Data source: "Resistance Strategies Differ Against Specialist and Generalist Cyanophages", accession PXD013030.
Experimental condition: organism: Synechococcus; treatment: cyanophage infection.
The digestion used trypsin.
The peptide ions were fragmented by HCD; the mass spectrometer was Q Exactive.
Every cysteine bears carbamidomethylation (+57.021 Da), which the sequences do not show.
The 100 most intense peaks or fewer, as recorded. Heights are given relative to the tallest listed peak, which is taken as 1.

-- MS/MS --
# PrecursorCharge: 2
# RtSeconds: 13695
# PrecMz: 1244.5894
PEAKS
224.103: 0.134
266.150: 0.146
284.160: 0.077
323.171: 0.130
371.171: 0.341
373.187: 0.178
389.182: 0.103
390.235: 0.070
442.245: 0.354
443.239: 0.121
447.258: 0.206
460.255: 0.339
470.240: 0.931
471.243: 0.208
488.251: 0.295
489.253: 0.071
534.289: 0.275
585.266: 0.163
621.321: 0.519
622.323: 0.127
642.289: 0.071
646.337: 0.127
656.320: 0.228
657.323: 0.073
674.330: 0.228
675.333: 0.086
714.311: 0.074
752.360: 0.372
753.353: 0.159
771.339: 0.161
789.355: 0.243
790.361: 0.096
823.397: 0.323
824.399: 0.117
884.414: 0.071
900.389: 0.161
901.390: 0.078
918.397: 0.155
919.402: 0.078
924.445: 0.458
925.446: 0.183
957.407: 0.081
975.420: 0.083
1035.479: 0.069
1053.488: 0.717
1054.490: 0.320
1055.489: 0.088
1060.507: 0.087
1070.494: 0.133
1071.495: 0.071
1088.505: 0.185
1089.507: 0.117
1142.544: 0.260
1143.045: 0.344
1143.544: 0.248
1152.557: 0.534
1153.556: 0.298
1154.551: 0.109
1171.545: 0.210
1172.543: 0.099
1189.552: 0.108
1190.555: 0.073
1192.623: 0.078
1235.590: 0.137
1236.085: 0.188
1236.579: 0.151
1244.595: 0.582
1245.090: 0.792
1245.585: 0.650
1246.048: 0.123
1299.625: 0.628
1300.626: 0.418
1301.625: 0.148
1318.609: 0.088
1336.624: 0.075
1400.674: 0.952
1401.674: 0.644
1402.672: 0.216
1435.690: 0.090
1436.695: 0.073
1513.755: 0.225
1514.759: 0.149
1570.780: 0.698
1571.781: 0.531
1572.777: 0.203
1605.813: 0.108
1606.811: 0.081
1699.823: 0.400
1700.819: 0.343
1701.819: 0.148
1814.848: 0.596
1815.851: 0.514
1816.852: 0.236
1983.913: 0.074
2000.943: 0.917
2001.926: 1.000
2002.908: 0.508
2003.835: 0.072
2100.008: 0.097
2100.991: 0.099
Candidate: FGPSVWDEGLTFVETAMSSGGSVK, confident
Mods: none; Molecular formula: C111H166N26O37S; Calculated mass: 2487.1628 Da; Precursor error: +0.6 ppm; Matched intensity: 88%; Observed mass: 2487.164 Da; Cleavage: one end was not made by the enzyme
Peak assignments: PSV-H2O internal 266.150, PSV internal 284.160, b4-H2O 371.171, SVW internal 373.187, b4 389.182, y4 390.235, y5 447.258, a5 460.255, b5-H2O 470.240, b5-H2O+i 471.243, b5 488.251, b5+i 489.253, y6 534.289, PSVWD internal 585.266, y7 621.321, y7+i 622.323, a6 646.337, b6-H2O 656.320, b6-H2O+i 657.323, b6 674.330, b6+i 675.333, PSVWDE internal 714.311, y8 752.360, b7-H2O 771.339, b7 789.355, b7+i 790.361, y9 823.397, y9+i 824.399, b8-H2O 900.389, b8-H2O+i 901.390, b8 918.397, b8+i 919.402, y10 924.445, y10+i 925.446, b9-H2O 957.407, b9 975.420, y11-H2O 1035.479, y11 1053.488, y11+i 1054.490, y11+2i 1055.489, a10 1060.507, b10-H2O 1070.494, b10-H2O+i 1071.495, b10 1088.505, b10+i 1089.507, y22²⁺ 1142.544, y22²⁺+i 1143.045, y22²⁺+2i 1143.544, y12 1152.557, y12+i 1153.556, y12+2i 1154.551, b11-H2O 1171.545, b11-H2O+i 1172.543, b11 1189.552, b11+i 1190.555, precursor-H2O²⁺ 1235.590, precursor-H2O²⁺+i 1236.085, precursor-H2O²⁺+2i 1236.579, precursor²⁺ 1244.595, precursor²⁺+i 1245.090, precursor²⁺+2i 1245.585, y13 1299.625, y13+i 1300.626, y13+2i 1301.625, b12-H2O 1318.609, b12 1336.624, y14 1400.674, y14+i 1401.674, y14+2i 1402.672, b13 1435.690, b13+i 1436.695, y15 1513.755, y15+i 1514.759, y16 1570.780, y16+i 1571.781, y16+2i 1572.777, y17 1699.823, y17+i 1700.819, y17+2i 1701.819, y18 1814.848, y18+i 1815.851, y18+2i 1816.852, y19-NH3 1983.913, y19 2000.943, y20 2100.008